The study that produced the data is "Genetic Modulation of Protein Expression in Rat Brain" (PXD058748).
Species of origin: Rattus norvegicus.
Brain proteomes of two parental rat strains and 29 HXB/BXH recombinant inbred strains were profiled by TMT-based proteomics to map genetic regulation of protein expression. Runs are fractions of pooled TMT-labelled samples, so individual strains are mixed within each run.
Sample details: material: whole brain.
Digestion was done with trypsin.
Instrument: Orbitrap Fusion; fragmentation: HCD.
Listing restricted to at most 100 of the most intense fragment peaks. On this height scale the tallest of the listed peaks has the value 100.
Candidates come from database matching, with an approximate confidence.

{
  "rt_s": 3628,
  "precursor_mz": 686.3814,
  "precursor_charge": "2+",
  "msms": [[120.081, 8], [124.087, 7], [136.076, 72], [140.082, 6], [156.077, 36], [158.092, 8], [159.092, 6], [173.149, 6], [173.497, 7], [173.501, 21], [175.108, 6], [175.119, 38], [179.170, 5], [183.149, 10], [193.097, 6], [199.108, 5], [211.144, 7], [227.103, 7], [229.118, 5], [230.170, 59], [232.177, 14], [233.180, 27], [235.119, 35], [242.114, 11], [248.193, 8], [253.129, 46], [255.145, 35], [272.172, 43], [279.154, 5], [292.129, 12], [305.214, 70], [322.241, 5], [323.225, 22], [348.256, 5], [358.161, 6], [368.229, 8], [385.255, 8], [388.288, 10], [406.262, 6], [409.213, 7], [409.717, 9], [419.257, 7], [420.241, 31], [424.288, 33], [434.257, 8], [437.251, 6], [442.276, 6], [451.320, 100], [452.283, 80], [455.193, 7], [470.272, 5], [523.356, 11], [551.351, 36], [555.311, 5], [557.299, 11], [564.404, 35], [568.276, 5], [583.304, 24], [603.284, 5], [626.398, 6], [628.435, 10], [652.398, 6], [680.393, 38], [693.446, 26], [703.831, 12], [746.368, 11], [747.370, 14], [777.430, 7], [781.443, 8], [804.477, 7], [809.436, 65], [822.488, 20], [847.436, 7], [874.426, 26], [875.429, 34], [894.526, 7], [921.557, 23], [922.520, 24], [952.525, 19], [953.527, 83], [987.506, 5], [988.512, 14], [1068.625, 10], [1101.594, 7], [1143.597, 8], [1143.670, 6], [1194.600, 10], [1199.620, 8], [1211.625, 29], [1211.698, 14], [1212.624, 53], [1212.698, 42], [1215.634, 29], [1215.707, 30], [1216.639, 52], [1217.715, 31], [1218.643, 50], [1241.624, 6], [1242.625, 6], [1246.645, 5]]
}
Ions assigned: 136.08 imm(Y) | 305.21 whole tag | 272.17 y(2) | 175.12 y(1) | 255.15 y(2)-NH3 | 420.24 b(1) | 874.43 b(4) | 583.30 b(2) | 952.53 y(7) | 746.37 b(3) | 158.09 y(1)-NH3 | 385.26 y(3) | 368.23 y(3)-NH3 | 626.40 y(5) | 987.51 b(5) | 555.31 a(2)
Candidate: [TMTpro]-DYYQIIPR
Confidence: confident, 99%
Next best: nothing close
Modifications: a TMTpro tag on the N-terminus
Calculated mass: 1370.7519 Da
Mass error: -2.7 ppm
Explained intensity: 20%
Cleavages seen: 7 of 7
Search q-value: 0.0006
Precursor neutral mass: 1370.748 Da
Order not fixed by the main ion series: none